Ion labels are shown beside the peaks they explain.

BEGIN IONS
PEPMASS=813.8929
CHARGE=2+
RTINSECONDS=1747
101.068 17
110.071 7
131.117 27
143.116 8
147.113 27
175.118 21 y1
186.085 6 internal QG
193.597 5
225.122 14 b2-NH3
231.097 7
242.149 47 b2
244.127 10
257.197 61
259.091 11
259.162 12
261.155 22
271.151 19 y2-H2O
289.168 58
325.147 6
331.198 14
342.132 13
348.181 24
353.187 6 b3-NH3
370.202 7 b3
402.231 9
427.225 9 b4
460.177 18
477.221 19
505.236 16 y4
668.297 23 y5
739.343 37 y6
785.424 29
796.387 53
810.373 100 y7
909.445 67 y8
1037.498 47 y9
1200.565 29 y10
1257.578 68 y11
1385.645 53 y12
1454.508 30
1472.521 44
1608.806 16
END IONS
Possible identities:
1) LQQGYQVAAYTDNR, 99%
Calculated mass: 1625.7798 Da
Intensity explained: 51%
Bond coverage: 10 of 13
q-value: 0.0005
Observed mass: 1625.771 Da
Peptide ends: one end was not made by the enzyme

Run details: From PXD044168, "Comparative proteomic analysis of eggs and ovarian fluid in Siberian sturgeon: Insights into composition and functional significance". This sample is of Acipenser baerii origin. Digested with trypsin. MS instrument: Orbitrap Exploris 480.